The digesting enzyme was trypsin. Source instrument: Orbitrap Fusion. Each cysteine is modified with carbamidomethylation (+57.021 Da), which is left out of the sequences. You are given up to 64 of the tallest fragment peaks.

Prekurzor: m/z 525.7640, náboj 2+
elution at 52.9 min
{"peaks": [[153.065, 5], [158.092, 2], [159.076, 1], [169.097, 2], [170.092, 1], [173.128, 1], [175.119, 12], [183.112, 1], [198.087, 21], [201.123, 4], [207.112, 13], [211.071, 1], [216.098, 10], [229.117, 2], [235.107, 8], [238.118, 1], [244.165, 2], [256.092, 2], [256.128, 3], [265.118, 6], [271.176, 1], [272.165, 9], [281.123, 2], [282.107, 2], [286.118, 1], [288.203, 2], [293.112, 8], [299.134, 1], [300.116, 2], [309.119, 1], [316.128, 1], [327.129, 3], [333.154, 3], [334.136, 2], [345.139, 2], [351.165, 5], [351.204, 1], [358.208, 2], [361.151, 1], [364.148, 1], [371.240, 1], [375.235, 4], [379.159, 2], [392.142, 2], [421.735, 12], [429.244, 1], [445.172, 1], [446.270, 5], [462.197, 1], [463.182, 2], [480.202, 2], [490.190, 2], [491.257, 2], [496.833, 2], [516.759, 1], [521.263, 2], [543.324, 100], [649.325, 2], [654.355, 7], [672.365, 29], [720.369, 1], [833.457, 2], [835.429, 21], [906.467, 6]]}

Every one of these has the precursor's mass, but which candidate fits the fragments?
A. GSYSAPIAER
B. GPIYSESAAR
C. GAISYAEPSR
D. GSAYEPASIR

Answer: D

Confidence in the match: 0.99
Ions assigned: [(158.092, "y1-NH3+"), (159.076, "int(SA)"), (169.097, "int(PA)"), (173.128, "int(SI-CO)"), (175.119, "y1+"), (183.112, "int(SI-H2O)"), (198.087, "b3-H2O+"), (201.123, "int(SI)"), (207.112, "int(AY-CO)"), (216.098, "b3+"), (235.107, "int(AY)"), (238.118, "int(PAS-H2O)"), (256.128, "int(PAS)"), (265.118, "int(YE-CO)"), (271.176, "y2-NH3+"), (272.165, "y5++"), (288.203, "y2+"), (293.112, "int(YE)"), (351.165, "a4+"), (358.208, "y3-NH3+"), (361.151, "b4-H2O+"), (364.148, "int(AYE)"), (375.235, "y3+"), (379.159, "b4+"), (429.244, "y4-NH3+"), (446.270, "y4+"), (490.190, "b5-H2O+"), (516.759, "precursor-H2O++"), (543.324, "y5+"), (654.355, "y6-H2O+"), (672.365, "y6+"), (835.429, "y7+"), (906.467, "y8+")]